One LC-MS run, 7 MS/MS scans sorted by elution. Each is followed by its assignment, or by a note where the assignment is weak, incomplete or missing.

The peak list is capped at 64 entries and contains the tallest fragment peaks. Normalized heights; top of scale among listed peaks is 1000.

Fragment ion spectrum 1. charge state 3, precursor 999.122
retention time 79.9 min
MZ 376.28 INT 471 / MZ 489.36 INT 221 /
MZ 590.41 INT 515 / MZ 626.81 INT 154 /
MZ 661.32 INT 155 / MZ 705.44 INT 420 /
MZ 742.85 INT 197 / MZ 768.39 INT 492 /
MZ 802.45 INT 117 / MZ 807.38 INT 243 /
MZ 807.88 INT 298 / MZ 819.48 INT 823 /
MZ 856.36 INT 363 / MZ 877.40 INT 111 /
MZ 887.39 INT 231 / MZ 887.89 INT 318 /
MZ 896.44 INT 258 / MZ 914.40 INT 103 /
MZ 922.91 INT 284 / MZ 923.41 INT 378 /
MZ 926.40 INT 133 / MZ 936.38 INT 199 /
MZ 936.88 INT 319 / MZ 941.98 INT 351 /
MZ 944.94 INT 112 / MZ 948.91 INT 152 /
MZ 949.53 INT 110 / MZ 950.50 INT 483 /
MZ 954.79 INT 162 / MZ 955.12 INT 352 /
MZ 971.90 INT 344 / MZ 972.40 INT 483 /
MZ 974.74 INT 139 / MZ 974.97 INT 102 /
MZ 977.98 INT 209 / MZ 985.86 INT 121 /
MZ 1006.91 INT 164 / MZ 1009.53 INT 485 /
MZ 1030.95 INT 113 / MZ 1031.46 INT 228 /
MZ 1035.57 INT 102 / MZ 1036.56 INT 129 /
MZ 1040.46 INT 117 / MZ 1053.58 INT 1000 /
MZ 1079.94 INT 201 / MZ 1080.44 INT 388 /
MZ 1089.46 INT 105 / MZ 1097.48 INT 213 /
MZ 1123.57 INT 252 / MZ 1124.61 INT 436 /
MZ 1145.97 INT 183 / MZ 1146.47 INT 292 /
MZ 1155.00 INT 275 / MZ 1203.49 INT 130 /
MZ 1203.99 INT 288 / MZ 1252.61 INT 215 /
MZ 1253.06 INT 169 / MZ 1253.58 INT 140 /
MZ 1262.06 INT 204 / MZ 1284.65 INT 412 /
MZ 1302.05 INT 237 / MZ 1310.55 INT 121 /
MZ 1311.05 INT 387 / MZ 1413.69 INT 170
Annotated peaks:
376.28  y1
489.36  y2
590.41  y3
626.81  b9(2+)
661.32  b10-H3PO4(2+)
705.44  y4
742.85  b11-H3PO4(2+)
768.39  b5
802.45  y5-NH3
807.38  b12-H3PO4(2+)
807.88  b12-H3PO4(2+)+i
819.48  y5
856.36  b12(2+)
887.39  b13-H3PO4(2+)
887.89  b13-H3PO4(2+)+i
896.44  b6
922.91  b14-H3PO4(2+)
923.41  b14-H3PO4(2+)+i
936.38  b13(2+)
936.88  b13(2+)+i
944.94  y14-H3PO4(2+)
949.53  y6-NH3
971.90  b14(2+)
972.40  b14(2+)+i
1006.91  b15-NH3(2+)
1009.53  b7
1035.57  y7-H2O
1036.56  y7-NH3
1053.58  y7
1079.94  b16-H2O(2+)
1080.44  b16-NH3(2+)
1123.57  b8
1124.61  y8
1145.97  b17(2+)
1146.47  b17(2+)+i
1203.49  b18(2+)
1203.99  b18(2+)+i
1252.61  b9
1284.65  y9
1302.05  b20-NH3(2+)
1310.55  b20(2+)
1413.69  y10
Assignment: (+229.16)-HATNDQINES(+79.97)YEC(+57.02)ASFNDTLK(+229.16)
Confidence in the match: confident, 99%
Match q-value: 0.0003

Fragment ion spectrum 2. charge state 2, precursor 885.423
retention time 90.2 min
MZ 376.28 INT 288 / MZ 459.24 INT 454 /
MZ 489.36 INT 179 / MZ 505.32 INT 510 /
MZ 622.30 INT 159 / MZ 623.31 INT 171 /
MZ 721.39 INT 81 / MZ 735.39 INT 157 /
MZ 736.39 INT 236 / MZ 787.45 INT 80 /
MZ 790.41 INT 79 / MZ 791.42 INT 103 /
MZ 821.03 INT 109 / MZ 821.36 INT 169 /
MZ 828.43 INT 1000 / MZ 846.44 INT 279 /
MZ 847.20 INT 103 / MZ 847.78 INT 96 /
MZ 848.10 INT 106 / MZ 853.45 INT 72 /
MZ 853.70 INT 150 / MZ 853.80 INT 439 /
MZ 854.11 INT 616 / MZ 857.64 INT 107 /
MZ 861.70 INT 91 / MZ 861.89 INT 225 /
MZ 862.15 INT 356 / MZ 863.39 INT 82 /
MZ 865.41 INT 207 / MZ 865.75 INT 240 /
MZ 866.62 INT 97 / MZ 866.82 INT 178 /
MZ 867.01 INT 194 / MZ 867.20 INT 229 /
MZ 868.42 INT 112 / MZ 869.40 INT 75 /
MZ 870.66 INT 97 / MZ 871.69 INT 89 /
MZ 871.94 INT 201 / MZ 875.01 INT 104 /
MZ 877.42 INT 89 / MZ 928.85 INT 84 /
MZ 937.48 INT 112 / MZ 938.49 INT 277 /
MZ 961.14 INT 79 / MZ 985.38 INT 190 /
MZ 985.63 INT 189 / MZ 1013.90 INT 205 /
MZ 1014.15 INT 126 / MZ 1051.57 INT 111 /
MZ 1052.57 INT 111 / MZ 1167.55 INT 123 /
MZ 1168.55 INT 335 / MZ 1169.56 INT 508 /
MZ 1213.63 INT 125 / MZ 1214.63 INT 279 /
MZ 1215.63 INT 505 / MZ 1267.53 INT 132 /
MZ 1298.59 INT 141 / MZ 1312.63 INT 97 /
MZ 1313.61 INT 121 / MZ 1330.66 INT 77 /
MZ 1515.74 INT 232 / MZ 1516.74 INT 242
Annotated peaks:
376.28  y1
459.24  b2
505.32  y2
622.30  b3
721.39  y4
735.39  b4
790.41  y5-H3PO4
937.48  y6-H3PO4
1167.55  b8-H3PO4
1213.63  y8-H3PO4
Assignment: (+229.16)-NDYIFS(+79.97)TDEK(+229.16)
Confidence in the match: confident, 99%
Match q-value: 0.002

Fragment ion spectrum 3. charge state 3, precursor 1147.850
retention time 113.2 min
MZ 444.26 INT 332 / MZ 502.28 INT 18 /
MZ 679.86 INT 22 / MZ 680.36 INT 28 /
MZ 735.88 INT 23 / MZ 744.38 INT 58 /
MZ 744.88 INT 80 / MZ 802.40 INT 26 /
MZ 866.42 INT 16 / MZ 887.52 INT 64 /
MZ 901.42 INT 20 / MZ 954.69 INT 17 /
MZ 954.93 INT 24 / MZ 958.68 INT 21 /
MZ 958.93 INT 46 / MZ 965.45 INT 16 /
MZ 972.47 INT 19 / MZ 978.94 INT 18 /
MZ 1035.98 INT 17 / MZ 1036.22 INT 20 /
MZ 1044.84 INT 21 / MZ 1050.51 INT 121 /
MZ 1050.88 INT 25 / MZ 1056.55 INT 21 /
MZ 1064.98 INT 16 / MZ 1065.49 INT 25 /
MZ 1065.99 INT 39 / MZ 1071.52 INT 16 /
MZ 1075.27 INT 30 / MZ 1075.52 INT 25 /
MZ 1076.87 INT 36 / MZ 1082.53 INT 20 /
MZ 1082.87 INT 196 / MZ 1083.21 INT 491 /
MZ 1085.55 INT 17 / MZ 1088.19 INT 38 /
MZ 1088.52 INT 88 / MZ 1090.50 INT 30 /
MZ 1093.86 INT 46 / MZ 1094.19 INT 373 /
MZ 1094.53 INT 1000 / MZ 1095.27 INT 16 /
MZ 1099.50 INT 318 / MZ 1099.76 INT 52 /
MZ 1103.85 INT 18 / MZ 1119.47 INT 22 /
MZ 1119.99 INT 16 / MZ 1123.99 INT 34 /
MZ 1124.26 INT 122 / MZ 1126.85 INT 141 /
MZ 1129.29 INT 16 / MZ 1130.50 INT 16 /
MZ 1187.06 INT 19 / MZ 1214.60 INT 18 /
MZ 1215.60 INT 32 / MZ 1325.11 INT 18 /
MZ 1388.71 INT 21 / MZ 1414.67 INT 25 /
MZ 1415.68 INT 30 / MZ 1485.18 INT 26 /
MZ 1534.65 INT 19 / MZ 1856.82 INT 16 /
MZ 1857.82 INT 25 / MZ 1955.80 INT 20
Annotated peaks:
444.26  y5(2+)
679.86  y9(2+)
680.36  y9(2+)+i
744.38  y10(2+)
744.88  y10(2+)+i
866.42  y12(2+)
887.52  y5
965.45  y14-H3PO4(2+)
972.47  b6
1065.49  y16-H3PO4(2+)
1065.99  y16-H3PO4(2+)+i
1085.55  b7
1214.60  b8
1414.67  b10
1415.68  b10+i
1856.82  b14-H3PO4
1857.82  b14-H3PO4+i
Assignment: (+229.16)-M(+15.99)GYVFELEAEES(+79.97)EDENLEDPEERK(+229.16)
Confidence in the match: probable, 90%
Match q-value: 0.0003

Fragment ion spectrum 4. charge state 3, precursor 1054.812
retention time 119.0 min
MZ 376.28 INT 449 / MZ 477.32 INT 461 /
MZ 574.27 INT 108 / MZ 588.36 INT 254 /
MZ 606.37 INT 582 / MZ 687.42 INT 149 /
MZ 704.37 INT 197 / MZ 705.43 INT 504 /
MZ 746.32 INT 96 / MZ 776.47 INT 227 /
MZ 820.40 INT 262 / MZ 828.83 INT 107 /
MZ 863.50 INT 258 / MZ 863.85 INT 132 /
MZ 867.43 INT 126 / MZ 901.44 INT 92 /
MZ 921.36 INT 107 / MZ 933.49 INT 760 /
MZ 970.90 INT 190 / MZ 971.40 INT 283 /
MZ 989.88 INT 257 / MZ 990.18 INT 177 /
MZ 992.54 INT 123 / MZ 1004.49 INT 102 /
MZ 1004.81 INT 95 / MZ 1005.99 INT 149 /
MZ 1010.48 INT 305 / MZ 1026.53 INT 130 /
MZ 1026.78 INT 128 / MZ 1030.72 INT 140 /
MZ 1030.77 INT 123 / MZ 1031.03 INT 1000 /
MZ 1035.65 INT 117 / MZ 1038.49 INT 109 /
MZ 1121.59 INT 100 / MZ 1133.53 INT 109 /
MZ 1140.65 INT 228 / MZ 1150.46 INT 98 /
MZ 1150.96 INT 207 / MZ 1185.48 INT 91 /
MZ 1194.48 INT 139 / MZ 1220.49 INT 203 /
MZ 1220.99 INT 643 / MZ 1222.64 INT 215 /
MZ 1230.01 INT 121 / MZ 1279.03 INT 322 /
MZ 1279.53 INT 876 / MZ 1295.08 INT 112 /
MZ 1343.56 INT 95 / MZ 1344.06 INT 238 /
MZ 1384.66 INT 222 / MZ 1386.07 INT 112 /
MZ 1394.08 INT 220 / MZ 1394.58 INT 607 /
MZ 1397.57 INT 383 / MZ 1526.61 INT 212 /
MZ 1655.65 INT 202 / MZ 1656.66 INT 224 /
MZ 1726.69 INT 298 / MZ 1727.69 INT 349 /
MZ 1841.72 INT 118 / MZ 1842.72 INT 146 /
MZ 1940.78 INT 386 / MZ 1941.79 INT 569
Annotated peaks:
574.27  b3
704.37  y6
820.40  b5
867.43  y7
933.49  b6
1004.49  y8
1133.53  y9
1295.08  y21(2+)
Assignment: (+229.16)-NDDFVLPC(+57.02)IEETSS(+79.97)IEHYSTNLNR
Confidence in the match: unlikely, 35%
Could also be: (+229.16)-NDDFVLPC(+57.02)IEETS(+79.97)SIEHYSTNLNR, unlikely, 35%; (+229.16)-NDDFVLPC(+57.02)IEET(+79.97)SSIEHYSTNLNR, unlikely, 15%
Another precursor seems to contribute: (+229.16)-NNVDDLDS(+79.97)DVEEADVTEESAVETK(+229.16)/3 at m/z 1054.48, with y1 376.28, y2 477.32, y3 606.37, y4 705.43, y5 776.47, y6 863.50, y7 992.54, y8 1121.59, y9 1222.64

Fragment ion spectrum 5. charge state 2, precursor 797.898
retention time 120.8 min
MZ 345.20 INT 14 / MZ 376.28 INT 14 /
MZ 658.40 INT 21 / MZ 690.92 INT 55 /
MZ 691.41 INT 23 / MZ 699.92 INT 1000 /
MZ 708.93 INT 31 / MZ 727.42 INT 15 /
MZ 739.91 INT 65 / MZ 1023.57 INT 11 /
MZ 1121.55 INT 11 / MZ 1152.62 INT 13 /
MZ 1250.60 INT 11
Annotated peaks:
345.20  b1
376.28  y1
658.40  b4
727.42  b5-H3PO4
1121.55  b8-H3PO4
1152.62  y8-H3PO4
1250.60  y8
Assignment: (+229.16)-DSLLS(+79.97)NLS(+79.97)K(+229.16)
Confidence in the match: probable, 85%
Could also be: another sequence or form, unlikely, 15%
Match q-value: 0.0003

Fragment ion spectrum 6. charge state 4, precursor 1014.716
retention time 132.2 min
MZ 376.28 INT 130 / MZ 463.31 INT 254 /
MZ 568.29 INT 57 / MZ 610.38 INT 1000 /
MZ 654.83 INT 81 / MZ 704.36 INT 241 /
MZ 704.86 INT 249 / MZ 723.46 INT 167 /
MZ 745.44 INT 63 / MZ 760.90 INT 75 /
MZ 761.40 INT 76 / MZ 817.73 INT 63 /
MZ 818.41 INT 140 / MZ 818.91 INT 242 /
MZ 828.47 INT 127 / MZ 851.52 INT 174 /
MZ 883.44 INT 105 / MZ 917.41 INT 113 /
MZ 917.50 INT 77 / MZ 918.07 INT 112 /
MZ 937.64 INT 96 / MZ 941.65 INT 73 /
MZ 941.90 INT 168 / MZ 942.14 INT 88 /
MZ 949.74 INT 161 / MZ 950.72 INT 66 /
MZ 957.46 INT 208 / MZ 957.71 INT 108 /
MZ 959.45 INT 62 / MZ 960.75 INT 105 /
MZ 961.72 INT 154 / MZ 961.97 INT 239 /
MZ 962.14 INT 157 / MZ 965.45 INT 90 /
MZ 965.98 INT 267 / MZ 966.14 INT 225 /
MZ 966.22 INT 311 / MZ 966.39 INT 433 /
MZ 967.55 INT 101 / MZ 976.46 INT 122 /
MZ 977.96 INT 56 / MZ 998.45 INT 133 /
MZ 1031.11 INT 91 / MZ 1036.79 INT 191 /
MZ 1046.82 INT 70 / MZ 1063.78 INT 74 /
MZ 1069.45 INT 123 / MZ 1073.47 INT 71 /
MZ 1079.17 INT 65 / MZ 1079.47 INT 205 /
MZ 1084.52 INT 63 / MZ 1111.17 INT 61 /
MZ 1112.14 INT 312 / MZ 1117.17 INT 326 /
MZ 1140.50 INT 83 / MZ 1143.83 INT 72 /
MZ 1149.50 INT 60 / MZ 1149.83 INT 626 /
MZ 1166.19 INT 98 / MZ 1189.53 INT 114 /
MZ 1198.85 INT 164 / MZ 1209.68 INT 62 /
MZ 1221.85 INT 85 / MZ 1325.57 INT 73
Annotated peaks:
376.28  y1
463.31  y2
610.38  y3
654.83  b9(2+)
704.36  b10(2+)
704.86  b10(2+)+i
723.46  y4
760.90  b11(2+)
761.40  b11(2+)+i
818.41  b12(2+)
818.91  b12(2+)+i
828.47  b5
851.52  y5
1031.11  y23(3+)
1149.50  b26(3+)
Assignment: (+229.16)-ELNLEHDNNVLDEYNS(+79.97)RNSS(+79.97)DEIDQIFSK(+229.16)
Confidence in the match: unlikely, 30%
Could also be: (+229.16)-ELNLEHDNNVLDEYNS(+79.97)RNS(+79.97)SDEIDQIFSK(+229.16), unlikely, 30%; (+229.16)-ELNLEHDNNVLDEYNSRNS(+79.97)S(+79.97)DEIDQIFSK(+229.16), unlikely, 30%; another sequence or form, unlikely, 10%

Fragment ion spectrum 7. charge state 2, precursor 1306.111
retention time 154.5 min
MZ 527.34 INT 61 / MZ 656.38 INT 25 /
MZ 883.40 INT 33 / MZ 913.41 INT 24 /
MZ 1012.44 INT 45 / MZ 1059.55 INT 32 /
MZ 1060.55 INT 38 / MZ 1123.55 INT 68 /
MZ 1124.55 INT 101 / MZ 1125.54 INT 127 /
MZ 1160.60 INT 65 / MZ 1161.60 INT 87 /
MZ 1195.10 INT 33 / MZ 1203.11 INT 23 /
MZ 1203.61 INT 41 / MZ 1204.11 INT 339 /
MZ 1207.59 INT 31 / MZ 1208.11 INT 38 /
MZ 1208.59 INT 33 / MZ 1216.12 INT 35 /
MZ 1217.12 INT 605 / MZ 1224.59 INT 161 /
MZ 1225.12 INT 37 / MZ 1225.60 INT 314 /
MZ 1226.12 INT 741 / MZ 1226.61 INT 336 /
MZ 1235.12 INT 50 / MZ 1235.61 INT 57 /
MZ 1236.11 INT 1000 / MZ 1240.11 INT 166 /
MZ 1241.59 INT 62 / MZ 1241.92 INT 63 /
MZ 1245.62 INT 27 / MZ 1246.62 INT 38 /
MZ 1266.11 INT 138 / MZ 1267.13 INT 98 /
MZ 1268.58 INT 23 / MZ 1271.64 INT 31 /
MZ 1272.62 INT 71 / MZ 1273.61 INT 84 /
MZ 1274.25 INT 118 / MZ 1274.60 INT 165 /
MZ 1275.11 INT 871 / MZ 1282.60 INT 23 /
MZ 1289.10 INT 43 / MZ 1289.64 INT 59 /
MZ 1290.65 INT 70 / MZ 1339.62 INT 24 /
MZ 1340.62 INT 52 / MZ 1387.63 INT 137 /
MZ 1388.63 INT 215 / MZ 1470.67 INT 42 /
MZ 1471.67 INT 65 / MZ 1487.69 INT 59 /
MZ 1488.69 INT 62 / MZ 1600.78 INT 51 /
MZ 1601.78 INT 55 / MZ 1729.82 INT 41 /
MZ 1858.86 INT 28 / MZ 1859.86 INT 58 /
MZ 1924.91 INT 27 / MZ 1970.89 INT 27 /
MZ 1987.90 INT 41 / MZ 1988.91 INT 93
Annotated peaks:
527.34  b3-H3PO4
656.38  b4-H3PO4
883.40  b5
913.41  y7
1012.44  b6
1059.55  y9-CH4SO
1060.55  y9-CH4SO+i
1123.55  y9
1160.60  y10-CH4SO
1161.60  y10-CH4SO+i
1224.59  y10
1289.64  b9-H3PO4
1290.65  b9-H3PO4+i
1339.62  y11
1387.63  b9
1388.63  b9+i
1470.67  b10-H2O
1471.67  b10-H2O+i
Assignment: (+229.16)-LTT(+79.97)EEELFDTPLSFEEVM(+15.99)R
Confidence in the match: possible, 55%
Could also be: (+229.16)-LT(+79.97)TEEELFDTPLSFEEVM(+15.99)R, unlikely, 35%

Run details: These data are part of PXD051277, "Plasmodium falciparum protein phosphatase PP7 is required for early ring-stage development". Species of origin: Plasmodium falciparum 3D7. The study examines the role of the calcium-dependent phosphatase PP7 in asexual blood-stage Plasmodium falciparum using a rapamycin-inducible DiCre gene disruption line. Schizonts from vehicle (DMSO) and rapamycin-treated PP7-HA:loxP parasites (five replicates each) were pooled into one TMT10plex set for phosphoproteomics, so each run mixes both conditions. Sample conditions: strain: 3D7 DiCre PP7-HA:loxP; material: schizonts (saponin-lysed parasite pellet); medium: RPMI 1640 with Albumax II in human erythrocytes; extract: SMOAC phosphopeptide enrichment, basic reversed-phase fractionation; tmt channels: vehicle (DMSO) vs rapamycin-induced PP7 disruption, 5 each; fraction: fraction 4. The digest was prepared with trypsin. Measured on Orbitrap Eclipse (CID).